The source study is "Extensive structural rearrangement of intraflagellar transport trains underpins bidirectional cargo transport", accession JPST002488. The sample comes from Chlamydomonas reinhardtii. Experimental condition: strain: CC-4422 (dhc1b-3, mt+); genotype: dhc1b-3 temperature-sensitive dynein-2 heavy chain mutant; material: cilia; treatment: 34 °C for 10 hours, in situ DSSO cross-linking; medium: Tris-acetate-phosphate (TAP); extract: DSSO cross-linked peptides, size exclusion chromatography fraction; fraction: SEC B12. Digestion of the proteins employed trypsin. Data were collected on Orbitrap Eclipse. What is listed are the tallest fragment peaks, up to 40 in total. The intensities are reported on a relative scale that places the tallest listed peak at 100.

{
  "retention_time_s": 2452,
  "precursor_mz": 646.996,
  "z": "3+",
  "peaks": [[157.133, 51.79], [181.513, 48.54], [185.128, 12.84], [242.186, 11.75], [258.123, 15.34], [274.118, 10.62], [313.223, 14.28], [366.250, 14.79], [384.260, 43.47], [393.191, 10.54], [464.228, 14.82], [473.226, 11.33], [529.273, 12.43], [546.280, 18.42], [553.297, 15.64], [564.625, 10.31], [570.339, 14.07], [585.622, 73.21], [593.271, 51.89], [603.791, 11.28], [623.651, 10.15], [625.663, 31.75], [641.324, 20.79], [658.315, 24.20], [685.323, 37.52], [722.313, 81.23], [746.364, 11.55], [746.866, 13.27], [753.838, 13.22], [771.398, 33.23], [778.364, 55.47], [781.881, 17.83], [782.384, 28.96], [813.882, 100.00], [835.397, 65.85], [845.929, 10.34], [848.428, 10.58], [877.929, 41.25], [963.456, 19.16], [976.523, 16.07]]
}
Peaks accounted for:
393.191  y3 +M[Oxidation]AR
464.228  y4 +A
593.271  y5 +E
722.313  y6 +E
835.397  y7 +L
963.456  y8 +Q
546.280  y9++ +K
603.791  y10++ +D
685.323  y11++ +Y
778.364  y12++ +W
813.882  y13++ +A
877.929  y14++ +K
585.622  y14+++
185.128  b2 +AL
313.223  b3 +K
384.260  b4 +A
570.339  b5 +W
848.428  b7 +YD
976.523  b8 +K
529.273  y5-CH4SO
658.315  y6-CH4SO
771.398  y7-CH4SO
473.226  y8-H2O++
746.364  y12-CH4SO++
781.881  y13-CH4SO++
845.929  y14-CH4SO++
366.250  b4-H2O
157.133  a2
625.663  precursor-CH4SO+++
641.324  precursor-NH3+++
242.186  internal LK
258.123  internal AW
746.866  y12-CH4SO++ iso1
782.384  y13-CH4SO++ iso1
Interpretation: ALKAWYDKQLEEAM[Oxidation]AR
Confidence: firm
Modifications: oxidation on M14; Monoisotopic mass: 1937.9669 Da; Matched intensity: 90%; Backbone bonds with an ion: 12 of 15; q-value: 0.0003; Precursor neutral mass: 1937.966 Da; Order not shown by the fragments: A1-L2, M14-R16